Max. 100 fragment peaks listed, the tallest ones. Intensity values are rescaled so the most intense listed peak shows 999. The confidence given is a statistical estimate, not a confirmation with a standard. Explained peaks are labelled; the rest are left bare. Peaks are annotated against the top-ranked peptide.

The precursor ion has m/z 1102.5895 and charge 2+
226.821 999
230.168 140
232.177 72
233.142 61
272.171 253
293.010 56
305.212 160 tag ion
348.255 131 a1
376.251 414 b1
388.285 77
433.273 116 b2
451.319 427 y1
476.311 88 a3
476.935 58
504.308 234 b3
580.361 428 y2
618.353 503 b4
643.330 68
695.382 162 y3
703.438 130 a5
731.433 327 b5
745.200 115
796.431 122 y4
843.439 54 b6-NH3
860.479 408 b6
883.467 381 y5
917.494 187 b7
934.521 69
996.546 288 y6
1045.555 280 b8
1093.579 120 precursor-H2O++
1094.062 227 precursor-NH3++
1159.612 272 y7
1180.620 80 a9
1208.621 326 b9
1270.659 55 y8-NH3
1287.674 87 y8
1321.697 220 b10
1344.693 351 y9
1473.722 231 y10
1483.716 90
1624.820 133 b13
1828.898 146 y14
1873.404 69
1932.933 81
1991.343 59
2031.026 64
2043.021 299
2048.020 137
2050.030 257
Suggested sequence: (tmtpro)-AGANIEGQYLSTDEK(tmtpro)
P(correct): 0.99
Theoretical neutral mass: 2203.1618 Da
Error: +1.2 ppm
Intensity explained: 70%
Bond coverage: 14 of 14
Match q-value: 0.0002
Source protein: D-3-phosphoglycerate dehydrogenase (serA, Q6MJ91)
Observed mass: 2203.164 Da
Residues whose order the peaks leave open: none

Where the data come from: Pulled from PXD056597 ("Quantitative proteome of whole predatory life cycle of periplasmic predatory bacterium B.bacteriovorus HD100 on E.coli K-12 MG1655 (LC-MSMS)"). The sample was prepared from Bdellovibrio bacteriovorus HD100. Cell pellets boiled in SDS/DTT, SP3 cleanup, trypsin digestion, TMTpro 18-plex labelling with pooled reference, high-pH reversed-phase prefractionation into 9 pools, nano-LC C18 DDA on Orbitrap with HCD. Enzymatic digestion was performed using trypsin. Spectrometer: Orbitrap Fusion Lumos.